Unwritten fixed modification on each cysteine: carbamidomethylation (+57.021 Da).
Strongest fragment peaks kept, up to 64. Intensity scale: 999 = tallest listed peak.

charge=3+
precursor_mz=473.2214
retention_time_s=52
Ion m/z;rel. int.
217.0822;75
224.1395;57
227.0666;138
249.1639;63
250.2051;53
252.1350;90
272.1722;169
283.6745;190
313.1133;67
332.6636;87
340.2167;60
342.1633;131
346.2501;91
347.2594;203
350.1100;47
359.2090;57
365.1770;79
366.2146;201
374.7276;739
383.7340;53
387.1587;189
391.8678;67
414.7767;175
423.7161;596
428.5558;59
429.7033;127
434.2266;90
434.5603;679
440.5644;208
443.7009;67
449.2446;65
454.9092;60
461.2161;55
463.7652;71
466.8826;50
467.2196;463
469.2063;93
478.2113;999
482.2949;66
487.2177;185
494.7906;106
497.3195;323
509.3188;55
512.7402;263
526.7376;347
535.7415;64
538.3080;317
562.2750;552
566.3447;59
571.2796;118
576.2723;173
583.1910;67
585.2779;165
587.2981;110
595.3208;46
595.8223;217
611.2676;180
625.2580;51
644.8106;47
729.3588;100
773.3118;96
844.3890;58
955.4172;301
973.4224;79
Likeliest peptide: EDSCHR(+6.02)LS(+79.97)PVK(+4.03)
Reliability: 0.90
Lower-ranked matches: n/a
PTMs: a heavy SILAC label on R6, phosphorylation on S8 and a SILAC label on K11
Formula: C48[13C]6H87[2H]4N18O22PS
Calculated mass: 1416.6466 Da
Error: -3.0 ppm
Bonds covered: 5 of 10
Observed mass: 1416.642 Da
Order not shown by the fragments: S3-C4, H5-S8, V10-K11
Peak identities: 250.2051 -> y2, 347.2594 -> y3, 463.7652 -> y7^2+, 587.2981 -> y9^2+, 391.8678 -> y9^3+, 644.8106 -> y10^2+, 346.2501 -> y6-H3PO4^2+, 414.7767 -> y7-H3PO4^2+, 494.7906 -> y8-H3PO4^2+, 538.3080 -> y9-H3PO4^2+, 595.8223 -> y10-H3PO4^2+, 227.0666 -> b2-H2O, 773.3118 -> b6-H2O, 387.1587 -> b6-H2O^2+, 443.7009 -> b7-H2O^2+, 973.4224 -> b8-H3PO4, 487.2177 -> b8-H3PO4^2+, 535.7415 -> b9-H3PO4^2+, 585.2779 -> b10-H3PO4^2+, 625.2580 -> b10-H2O^2+, 217.0822 -> a2, 440.5644 -> p-H3PO4^3+, 467.2196 -> p-H2O^3+

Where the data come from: Sample origin: Homo sapiens. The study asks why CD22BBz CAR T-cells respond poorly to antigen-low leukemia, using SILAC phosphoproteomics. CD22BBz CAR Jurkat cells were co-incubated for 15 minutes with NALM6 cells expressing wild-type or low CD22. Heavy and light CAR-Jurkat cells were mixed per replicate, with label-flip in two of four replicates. Conditions of this sample: strain: Jurkat (CD22BBz CAR clone) co-incubated with NALM6; material: cells; time: 15 min co-incubation; extract: phosphopeptides (TiO2 and Fe-NTA enrichment); fraction: high pH fraction 6. Digestion was done with trypsin. Mass spectrometer: Q Exactive HF-X. Fragmentation method: HCD.